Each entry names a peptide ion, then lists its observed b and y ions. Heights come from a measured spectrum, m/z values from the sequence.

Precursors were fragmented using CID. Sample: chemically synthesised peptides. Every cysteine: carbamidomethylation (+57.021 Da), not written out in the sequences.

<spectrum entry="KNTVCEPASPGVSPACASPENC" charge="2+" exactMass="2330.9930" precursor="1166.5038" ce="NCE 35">
<peakList>
<ion mz="443.261" intensity="1" ion="b4"/>
<ion mz="519.187" intensity="24" ion="y4"/>
<ion mz="603.292" intensity="3" ion="b5"/>
<ion mz="606.219" intensity="9" ion="y5"/>
<ion mz="677.256" intensity="2" ion="y6"/>
<ion mz="712.846" intensity="1" ion="b14^2+"/>
<ion mz="732.334" intensity="20" ion="b6"/>
<ion mz="828.379" intensity="2" ion="b16^2+"/>
<ion mz="829.387" intensity="1" ion="b7"/>
<ion mz="837.287" intensity="6" ion="y7"/>
<ion mz="900.424" intensity="26" ion="b8"/>
<ion mz="907.414" intensity="2" ion="b18^2+"/>
<ion mz="908.324" intensity="2" ion="y8"/>
<ion mz="987.456" intensity="85" ion="b9"/>
<ion mz="1005.376" intensity="46" ion="y9"/>
<ion mz="1020.462" intensity="5" ion="b20^2+"/>
<ion mz="1077.483" intensity="19" ion="b21^2+"/>
<ion mz="1084.509" intensity="3" ion="b10"/>
<ion mz="1092.408" intensity="54" ion="y10"/>
<ion mz="1141.531" intensity="3" ion="b11"/>
<ion mz="1191.477" intensity="1" ion="y11"/>
<ion mz="1240.599" intensity="59" ion="b12"/>
<ion mz="1248.498" intensity="4" ion="y12"/>
<ion mz="1327.631" intensity="45" ion="b13"/>
<ion mz="1345.551" intensity="100" ion="y13"/>
<ion mz="1432.583" intensity="26" ion="y14"/>
<ion mz="1495.721" intensity="10" ion="b15"/>
<ion mz="1600.673" intensity="35" ion="y16"/>
<ion mz="1655.752" intensity="7" ion="b16"/>
<ion mz="1726.789" intensity="15" ion="b17"/>
<ion mz="1729.716" intensity="4" ion="y17"/>
<ion mz="1813.821" intensity="34" ion="b18"/>
<ion mz="1889.746" intensity="6" ion="y18"/>
</peakList>
</spectrum>

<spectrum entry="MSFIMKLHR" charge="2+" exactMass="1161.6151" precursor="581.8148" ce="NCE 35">
<peakList>
<ion mz="175.119" intensity="9" ion="y1"/>
<ion mz="219.080" intensity="3" ion="b2"/>
<ion mz="277.182" intensity="2" ion="y4^2+"/>
<ion mz="312.178" intensity="20" ion="y2"/>
<ion mz="342.702" intensity="4" ion="y5^2+"/>
<ion mz="366.148" intensity="22" ion="b3"/>
<ion mz="399.244" intensity="8" ion="y6^2+"/>
<ion mz="425.262" intensity="50" ion="y3"/>
<ion mz="426.230" intensity="7" ion="b7^2+"/>
<ion mz="472.779" intensity="71" ion="y7^2+"/>
<ion mz="479.232" intensity="18" ion="b4"/>
<ion mz="494.759" intensity="1" ion="b8^2+"/>
<ion mz="516.295" intensity="49" ion="y8^2+"/>
<ion mz="553.357" intensity="57" ion="y4"/>
<ion mz="610.273" intensity="7" ion="b5"/>
<ion mz="684.397" intensity="100" ion="y5"/>
<ion mz="738.368" intensity="4" ion="b6"/>
<ion mz="797.481" intensity="37" ion="y6"/>
<ion mz="851.452" intensity="18" ion="b7"/>
<ion mz="944.550" intensity="14" ion="y7"/>
<ion mz="988.511" intensity="25" ion="b8"/>
<ion mz="1031.582" intensity="10" ion="y8"/>
</peakList>
</spectrum>

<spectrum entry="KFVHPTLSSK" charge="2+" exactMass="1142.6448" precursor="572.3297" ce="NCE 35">
<peakList>
<ion mz="234.145" intensity="5" ion="y2"/>
<ion mz="268.158" intensity="1" ion="y5^2+"/>
<ion mz="276.171" intensity="5" ion="b2"/>
<ion mz="321.177" intensity="7" ion="y3"/>
<ion mz="355.703" intensity="2" ion="b6^2+"/>
<ion mz="375.239" intensity="14" ion="b3"/>
<ion mz="385.214" intensity="17" ion="y7^2+"/>
<ion mz="412.245" intensity="4" ion="b7^2+"/>
<ion mz="434.261" intensity="8" ion="y4"/>
<ion mz="455.761" intensity="2" ion="b8^2+"/>
<ion mz="499.277" intensity="6" ion="b9^2+"/>
<ion mz="508.282" intensity="86" ion="y9^2+"/>
<ion mz="512.298" intensity="55" ion="b4"/>
<ion mz="535.309" intensity="8" ion="y5"/>
<ion mz="609.351" intensity="3" ion="b5"/>
<ion mz="632.361" intensity="100" ion="y6"/>
<ion mz="710.398" intensity="2" ion="b6"/>
<ion mz="769.420" intensity="51" ion="y7"/>
<ion mz="823.482" intensity="9" ion="b7"/>
<ion mz="868.489" intensity="45" ion="y8"/>
<ion mz="910.515" intensity="8" ion="b8"/>
<ion mz="997.547" intensity="13" ion="b9"/>
<ion mz="1015.557" intensity="42" ion="y9"/>
</peakList>
</spectrum>

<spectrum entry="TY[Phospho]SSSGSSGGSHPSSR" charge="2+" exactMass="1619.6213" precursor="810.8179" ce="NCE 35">
<peakList>
<ion mz="345.085" intensity="14" ion="b2"/>
<ion mz="349.183" intensity="3" ion="y3"/>
<ion mz="432.117" intensity="2" ion="b3"/>
<ion mz="446.236" intensity="100" ion="y4"/>
<ion mz="508.231" intensity="9" ion="y11^2+"/>
<ion mz="519.149" intensity="8" ion="b4"/>
<ion mz="551.747" intensity="3" ion="y12^2+"/>
<ion mz="583.295" intensity="15" ion="y5"/>
<ion mz="606.181" intensity="2" ion="b5"/>
<ion mz="638.779" intensity="20" ion="y14^2+"/>
<ion mz="663.202" intensity="4" ion="b6"/>
<ion mz="670.327" intensity="10" ion="y6"/>
<ion mz="727.348" intensity="15" ion="y7"/>
<ion mz="750.234" intensity="2" ion="b7"/>
<ion mz="760.294" intensity="12" ion="y15^2+"/>
<ion mz="784.370" intensity="43" ion="y8"/>
<ion mz="871.402" intensity="30" ion="y9"/>
<ion mz="958.434" intensity="12" ion="y10"/>
<ion mz="1015.455" intensity="25" ion="y11"/>
<ion mz="1038.341" intensity="5" ion="b11"/>
<ion mz="1102.487" intensity="14" ion="y12"/>
<ion mz="1175.400" intensity="48" ion="b12"/>
<ion mz="1189.519" intensity="17" ion="y13"/>
<ion mz="1272.453" intensity="2" ion="b13"/>
<ion mz="1276.551" intensity="16" ion="y14"/>
<ion mz="1359.485" intensity="5" ion="b14"/>
</peakList>
</spectrum>

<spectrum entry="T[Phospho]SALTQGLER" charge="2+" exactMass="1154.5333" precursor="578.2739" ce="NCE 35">
<peakList>
<ion mz="175.119" intensity="14" ion="y1"/>
<ion mz="269.053" intensity="13" ion="b2"/>
<ion mz="304.162" intensity="27" ion="y2"/>
<ion mz="340.090" intensity="65" ion="b3"/>
<ion mz="352.190" intensity="4" ion="y6^2+"/>
<ion mz="408.732" intensity="4" ion="y7^2+"/>
<ion mz="417.246" intensity="23" ion="y3"/>
<ion mz="444.251" intensity="15" ion="y8^2+"/>
<ion mz="453.174" intensity="17" ion="b4"/>
<ion mz="474.267" intensity="60" ion="y4"/>
<ion mz="487.767" intensity="6" ion="y9^2+"/>
<ion mz="554.222" intensity="34" ion="b5"/>
<ion mz="602.326" intensity="54" ion="y5"/>
<ion mz="682.281" intensity="8" ion="b6"/>
<ion mz="703.373" intensity="100" ion="y6"/>
<ion mz="739.302" intensity="10" ion="b7"/>
<ion mz="816.457" intensity="86" ion="y7"/>
<ion mz="852.386" intensity="8" ion="b8"/>
<ion mz="887.495" intensity="15" ion="y8"/>
<ion mz="974.527" intensity="7" ion="y9"/>
<ion mz="981.429" intensity="13" ion="b9"/>
</peakList>
</spectrum>

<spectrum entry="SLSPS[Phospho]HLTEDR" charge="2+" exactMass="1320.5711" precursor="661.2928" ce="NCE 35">
<peakList>
<ion mz="201.123" intensity="3" ion="b2"/>
<ion mz="288.155" intensity="9" ion="b3"/>
<ion mz="290.146" intensity="16" ion="y2"/>
<ion mz="345.136" intensity="1" ion="b6^2+"/>
<ion mz="385.208" intensity="15" ion="b4"/>
<ion mz="401.678" intensity="3" ion="b7^2+"/>
<ion mz="419.188" intensity="9" ion="y3"/>
<ion mz="452.202" intensity="1" ion="b8^2+"/>
<ion mz="469.192" intensity="100" ion="y7^2+"/>
<ion mz="516.724" intensity="8" ion="b9^2+"/>
<ion mz="517.719" intensity="67" ion="y8^2+"/>
<ion mz="520.236" intensity="19" ion="y4"/>
<ion mz="552.207" intensity="19" ion="b5"/>
<ion mz="561.235" intensity="79" ion="y9^2+"/>
<ion mz="574.237" intensity="12" ion="b10^2+"/>
<ion mz="617.777" intensity="24" ion="y10^2+"/>
<ion mz="633.320" intensity="53" ion="y5"/>
<ion mz="689.265" intensity="3" ion="b6"/>
<ion mz="770.379" intensity="9" ion="y6"/>
<ion mz="802.349" intensity="4" ion="b7"/>
<ion mz="903.397" intensity="4" ion="b8"/>
<ion mz="937.378" intensity="7" ion="y7"/>
<ion mz="1032.440" intensity="5" ion="b9"/>
<ion mz="1034.430" intensity="14" ion="y8"/>
<ion mz="1121.462" intensity="4" ion="y9"/>
<ion mz="1147.467" intensity="6" ion="b10"/>
</peakList>
</spectrum>

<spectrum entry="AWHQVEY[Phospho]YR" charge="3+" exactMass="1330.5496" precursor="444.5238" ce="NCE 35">
<peakList>
<ion mz="175.119" intensity="7" ion="y1"/>
<ion mz="198.095" intensity="1" ion="b3^2+"/>
<ion mz="258.124" intensity="14" ion="b2"/>
<ion mz="262.124" intensity="6" ion="b4^2+"/>
<ion mz="291.110" intensity="3" ion="y3^2+"/>
<ion mz="311.658" intensity="21" ion="b5^2+"/>
<ion mz="338.182" intensity="24" ion="y2"/>
<ion mz="355.631" intensity="19" ion="y4^2+"/>
<ion mz="376.180" intensity="24" ion="b6^2+"/>
<ion mz="395.183" intensity="12" ion="b3"/>
<ion mz="405.165" intensity="17" ion="y5^2+"/>
<ion mz="469.194" intensity="4" ion="y6^2+"/>
<ion mz="497.695" intensity="4" ion="b7^2+"/>
<ion mz="523.241" intensity="14" ion="b4"/>
<ion mz="537.724" intensity="98" ion="y7^2+"/>
<ion mz="579.226" intensity="2" ion="b8^2+"/>
<ion mz="581.212" intensity="96" ion="y3"/>
<ion mz="622.310" intensity="59" ion="b5"/>
<ion mz="630.763" intensity="100" ion="y8^2+"/>
<ion mz="710.255" intensity="54" ion="y4"/>
<ion mz="751.352" intensity="4" ion="b6"/>
<ion mz="809.323" intensity="4" ion="y5"/>
<ion mz="994.382" intensity="1" ion="b7"/>
</peakList>
</spectrum>

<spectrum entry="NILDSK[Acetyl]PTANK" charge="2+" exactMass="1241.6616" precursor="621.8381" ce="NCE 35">
<peakList>
<ion mz="228.134" intensity="23" ion="b2"/>
<ion mz="261.156" intensity="8" ion="y2"/>
<ion mz="332.193" intensity="8" ion="y3"/>
<ion mz="341.218" intensity="19" ion="b3"/>
<ion mz="357.195" intensity="1" ion="b6^2+"/>
<ion mz="433.241" intensity="7" ion="y4"/>
<ion mz="456.245" intensity="12" ion="b4"/>
<ion mz="491.764" intensity="1" ion="b9^2+"/>
<ion mz="508.275" intensity="26" ion="y9^2+"/>
<ion mz="530.293" intensity="80" ion="y5"/>
<ion mz="543.277" intensity="8" ion="b5"/>
<ion mz="548.785" intensity="3" ion="b10^2+"/>
<ion mz="564.817" intensity="22" ion="y10^2+"/>
<ion mz="700.399" intensity="13" ion="y6"/>
<ion mz="713.383" intensity="38" ion="b6"/>
<ion mz="787.431" intensity="21" ion="y7"/>
<ion mz="810.436" intensity="3" ion="b7"/>
<ion mz="902.458" intensity="67" ion="y8"/>
<ion mz="911.483" intensity="4" ion="b8"/>
<ion mz="982.520" intensity="12" ion="b9"/>
<ion mz="1015.542" intensity="100" ion="y9"/>
<ion mz="1096.563" intensity="18" ion="b10"/>
</peakList>
</spectrum>

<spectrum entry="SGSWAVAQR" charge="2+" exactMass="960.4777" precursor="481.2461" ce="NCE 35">
<peakList>
<ion mz="145.061" intensity="1" ion="b2"/>
<ion mz="175.119" intensity="12" ion="y1"/>
<ion mz="232.093" intensity="8" ion="b3"/>
<ion mz="272.664" intensity="1" ion="y5^2+"/>
<ion mz="303.178" intensity="21" ion="y2"/>
<ion mz="365.703" intensity="13" ion="y6^2+"/>
<ion mz="374.215" intensity="97" ion="y3"/>
<ion mz="409.219" intensity="28" ion="y7^2+"/>
<ion mz="418.172" intensity="17" ion="b4"/>
<ion mz="437.730" intensity="4" ion="y8^2+"/>
<ion mz="473.283" intensity="100" ion="y4"/>
<ion mz="489.209" intensity="13" ion="b5"/>
<ion mz="544.320" intensity="86" ion="y5"/>
<ion mz="588.278" intensity="42" ion="b6"/>
<ion mz="659.315" intensity="13" ion="b7"/>
<ion mz="730.399" intensity="27" ion="y6"/>
<ion mz="787.373" intensity="14" ion="b8"/>
<ion mz="817.432" intensity="5" ion="y7"/>
</peakList>
</spectrum>

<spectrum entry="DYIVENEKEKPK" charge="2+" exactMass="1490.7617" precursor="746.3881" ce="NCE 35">
<peakList>
<ion mz="244.166" intensity="37" ion="y2"/>
<ion mz="279.098" intensity="46" ion="b2"/>
<ion mz="372.261" intensity="40" ion="y3"/>
<ion mz="392.182" intensity="46" ion="b3"/>
<ion mz="436.745" intensity="2" ion="y7^2+"/>
<ion mz="491.250" intensity="12" ion="b4"/>
<ion mz="501.303" intensity="28" ion="y4"/>
<ion mz="550.801" intensity="43" ion="y9^2+"/>
<ion mz="607.343" intensity="62" ion="y10^2+"/>
<ion mz="620.293" intensity="10" ion="b5"/>
<ion mz="624.809" intensity="2" ion="b10^2+"/>
<ion mz="629.398" intensity="6" ion="y5"/>
<ion mz="673.335" intensity="2" ion="b11^2+"/>
<ion mz="688.875" intensity="49" ion="y11^2+"/>
<ion mz="734.336" intensity="1" ion="b6"/>
<ion mz="758.441" intensity="6" ion="y6"/>
<ion mz="872.484" intensity="53" ion="y7"/>
<ion mz="991.473" intensity="11" ion="b8"/>
<ion mz="1001.526" intensity="100" ion="y8"/>
<ion mz="1100.595" intensity="82" ion="y9"/>
<ion mz="1120.516" intensity="35" ion="b9"/>
<ion mz="1213.679" intensity="10" ion="y10"/>
<ion mz="1248.611" intensity="61" ion="b10"/>
</peakList>
</spectrum>

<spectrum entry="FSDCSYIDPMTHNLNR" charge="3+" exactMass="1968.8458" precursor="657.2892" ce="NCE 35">
<peakList>
<ion mz="235.108" intensity="6" ion="b2"/>
<ion mz="327.178" intensity="2" ion="y5^2+"/>
<ion mz="350.135" intensity="4" ion="b3"/>
<ion mz="377.701" intensity="2" ion="y6^2+"/>
<ion mz="402.246" intensity="1" ion="y3"/>
<ion mz="443.222" intensity="3" ion="y7^2+"/>
<ion mz="491.748" intensity="70" ion="y8^2+"/>
<ion mz="510.165" intensity="5" ion="b4"/>
<ion mz="516.289" intensity="5" ion="y4"/>
<ion mz="549.261" intensity="15" ion="y9^2+"/>
<ion mz="597.197" intensity="5" ion="b5"/>
<ion mz="605.803" intensity="42" ion="y10^2+"/>
<ion mz="687.335" intensity="32" ion="y11^2+"/>
<ion mz="730.851" intensity="52" ion="y12^2+"/>
<ion mz="754.395" intensity="9" ion="y6"/>
<ion mz="760.261" intensity="5" ion="b6"/>
<ion mz="784.811" intensity="1" ion="b13^2+"/>
<ion mz="810.867" intensity="37" ion="y13^2+"/>
<ion mz="841.353" intensity="2" ion="b14^2+"/>
<ion mz="868.380" intensity="100" ion="y14^2+"/>
<ion mz="873.345" intensity="6" ion="b7"/>
<ion mz="885.436" intensity="2" ion="y7"/>
<ion mz="898.374" intensity="2" ion="b15^2+"/>
<ion mz="911.896" intensity="39" ion="y15^2+"/>
<ion mz="982.489" intensity="8" ion="y8"/>
<ion mz="988.372" intensity="16" ion="b8"/>
<ion mz="1097.516" intensity="3" ion="y9"/>
</peakList>
</spectrum>

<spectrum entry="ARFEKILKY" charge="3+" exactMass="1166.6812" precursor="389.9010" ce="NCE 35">
<peakList>
<ion mz="182.081" intensity="36" ion="y1"/>
<ion mz="228.146" intensity="7" ion="b2"/>
<ion mz="268.676" intensity="31" ion="y4^2+"/>
<ion mz="310.176" intensity="13" ion="y2"/>
<ion mz="316.679" intensity="6" ion="b5^2+"/>
<ion mz="332.723" intensity="16" ion="y5^2+"/>
<ion mz="373.221" intensity="40" ion="b6^2+"/>
<ion mz="375.214" intensity="23" ion="b3"/>
<ion mz="423.260" intensity="44" ion="y3"/>
<ion mz="429.763" intensity="11" ion="b7^2+"/>
<ion mz="470.779" intensity="3" ion="y7^2+"/>
<ion mz="493.811" intensity="100" ion="b8^2+"/>
<ion mz="504.257" intensity="49" ion="b4"/>
<ion mz="536.344" intensity="30" ion="y4"/>
<ion mz="632.352" intensity="34" ion="b5"/>
<ion mz="664.439" intensity="3" ion="y5"/>
<ion mz="745.436" intensity="6" ion="b6"/>
<ion mz="858.520" intensity="11" ion="b7"/>
</peakList>
</spectrum>

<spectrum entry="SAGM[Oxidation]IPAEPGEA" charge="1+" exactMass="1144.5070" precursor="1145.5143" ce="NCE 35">
<peakList>
<ion mz="373.172" intensity="10" ion="y4"/>
<ion mz="476.217" intensity="5" ion="b5"/>
<ion mz="573.270" intensity="1" ion="b6"/>
<ion mz="644.307" intensity="5" ion="b7"/>
<ion mz="670.304" intensity="55" ion="y7"/>
<ion mz="773.350" intensity="100" ion="b8"/>
<ion mz="783.388" intensity="7" ion="y8"/>
<ion mz="927.424" intensity="2" ion="b10"/>
<ion mz="987.445" intensity="8" ion="y10"/>
<ion mz="1056.467" intensity="23" ion="b11"/>
</peakList>
</spectrum>